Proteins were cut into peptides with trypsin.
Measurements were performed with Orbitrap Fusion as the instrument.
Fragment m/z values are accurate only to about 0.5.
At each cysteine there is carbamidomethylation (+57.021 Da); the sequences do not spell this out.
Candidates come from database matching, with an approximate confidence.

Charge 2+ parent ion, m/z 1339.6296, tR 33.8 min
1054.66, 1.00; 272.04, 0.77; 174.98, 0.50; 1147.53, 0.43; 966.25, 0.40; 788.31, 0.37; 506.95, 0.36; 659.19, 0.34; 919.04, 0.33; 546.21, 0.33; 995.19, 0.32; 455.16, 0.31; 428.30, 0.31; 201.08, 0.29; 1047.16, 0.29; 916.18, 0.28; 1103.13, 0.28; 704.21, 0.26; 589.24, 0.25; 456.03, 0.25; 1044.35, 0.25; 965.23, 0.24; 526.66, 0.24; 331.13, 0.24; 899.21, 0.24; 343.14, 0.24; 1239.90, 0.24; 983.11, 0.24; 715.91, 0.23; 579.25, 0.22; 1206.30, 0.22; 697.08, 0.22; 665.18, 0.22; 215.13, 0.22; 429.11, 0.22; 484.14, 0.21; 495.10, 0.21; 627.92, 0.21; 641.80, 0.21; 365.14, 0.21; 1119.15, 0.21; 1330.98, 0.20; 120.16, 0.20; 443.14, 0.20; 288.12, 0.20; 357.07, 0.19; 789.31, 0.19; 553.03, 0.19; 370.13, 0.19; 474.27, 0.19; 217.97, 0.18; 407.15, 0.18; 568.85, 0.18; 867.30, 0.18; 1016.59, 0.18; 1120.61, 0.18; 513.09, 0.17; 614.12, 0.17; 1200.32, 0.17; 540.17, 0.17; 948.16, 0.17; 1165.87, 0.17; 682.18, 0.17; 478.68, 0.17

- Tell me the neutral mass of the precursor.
  From (m/z − 1.00728) × 2 we get 2677.245 Da.

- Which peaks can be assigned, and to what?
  [(174.98, "y1+"), (201.08, "b2+"), (272.04, "b3+"), (288.12, "y2+"), (357.07, "a4+"), (546.21, "y4+"), (553.03, "b6-H2O+"), (614.12, "a7+"), (659.19, "y5+"), (788.31, "y6+"), (789.31, "y6+ isotope"), (899.21, "a10+ or y7-NH3+"), (916.18, "y7+"), (1054.66, "y18++"), (1119.15, "y19++"), (1147.53, "y20++")]

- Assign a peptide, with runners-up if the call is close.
  AEALGEAGEVEDSMELMKEIEELR, 0.99

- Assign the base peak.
  m/z 1054.66 is identified as y18++, representing the last 18 residues (AGEVEDSMELMKEIEELR), charge 2+.